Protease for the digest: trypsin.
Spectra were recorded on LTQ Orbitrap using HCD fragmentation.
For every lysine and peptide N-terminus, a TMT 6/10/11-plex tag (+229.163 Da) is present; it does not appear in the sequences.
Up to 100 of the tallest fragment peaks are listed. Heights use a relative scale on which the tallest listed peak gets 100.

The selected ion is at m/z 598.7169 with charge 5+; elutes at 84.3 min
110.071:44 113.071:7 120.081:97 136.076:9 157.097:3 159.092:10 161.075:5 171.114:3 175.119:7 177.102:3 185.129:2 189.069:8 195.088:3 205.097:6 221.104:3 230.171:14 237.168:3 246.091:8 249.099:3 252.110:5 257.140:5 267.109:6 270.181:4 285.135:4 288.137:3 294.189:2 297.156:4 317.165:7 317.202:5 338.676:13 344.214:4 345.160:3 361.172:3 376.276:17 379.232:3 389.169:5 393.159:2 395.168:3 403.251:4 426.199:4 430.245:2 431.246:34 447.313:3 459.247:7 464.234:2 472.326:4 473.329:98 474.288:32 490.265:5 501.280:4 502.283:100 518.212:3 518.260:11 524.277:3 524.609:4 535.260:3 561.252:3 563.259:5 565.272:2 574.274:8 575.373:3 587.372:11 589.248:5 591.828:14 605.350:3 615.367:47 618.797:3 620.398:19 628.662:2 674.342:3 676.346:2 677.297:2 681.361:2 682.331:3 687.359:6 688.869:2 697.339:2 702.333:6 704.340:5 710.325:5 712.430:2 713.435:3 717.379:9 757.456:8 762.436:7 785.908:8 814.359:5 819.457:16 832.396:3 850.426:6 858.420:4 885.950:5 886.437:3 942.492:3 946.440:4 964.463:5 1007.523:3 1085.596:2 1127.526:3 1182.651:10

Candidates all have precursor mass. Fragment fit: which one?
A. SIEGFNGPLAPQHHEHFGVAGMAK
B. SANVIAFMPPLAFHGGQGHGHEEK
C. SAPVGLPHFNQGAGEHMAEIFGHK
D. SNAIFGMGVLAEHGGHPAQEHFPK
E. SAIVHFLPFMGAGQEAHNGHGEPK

Answer: D, SNAIFGMGVLAEHGGHPAQEHFPK. Totals of matched b and y ions: 4 for A, 3 for B, 2 for C, 24 for D and 4 for E.

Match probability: 99%
Assignments: 110.071 imm H, 120.081 imm F, 157.097 int GV, 161.075 int GM-CO, 177.102 int FG-CO, 185.129 int AI, 189.069 int GM, 195.088 int HG, 205.097 int FG, 230.171 tag ion, 237.168 y2²⁺, 246.091 int GMG, 249.099 int EH-H2O, 252.110 int HGG, 257.140 int HF-CO, 267.109 int EH, 270.181 int GVL, 285.135 int HF, 288.137 int MGV, 297.156 int PAQ, 317.202 b1, 345.160 int GMGV, 376.276 y1, 379.232 y4²⁺, 389.169 int HGGH, 393.159 int FGMG, 395.168 int QEH, 403.251 a2, 426.199 int PAQE, 431.246 b2, 473.329 y2, 474.288 a3, 502.283 b3, 524.277 y12³⁺, 524.609 y12³⁺ M+1, 563.259 int PAQEH, 587.372 a4, 591.828 y8²⁺, 615.367 b4, 620.398 y3, 628.662 y15³⁺, 688.869 y10²⁺, 710.325 int PAQEHF, 717.379 y11²⁺, 757.456 y4, 762.436 b5, 785.908 y12²⁺, 819.457 b6, 850.426 y13²⁺, 885.950 y14²⁺, 942.492 y15²⁺, 1007.523 b8, 1085.596 y7, 1182.651 y8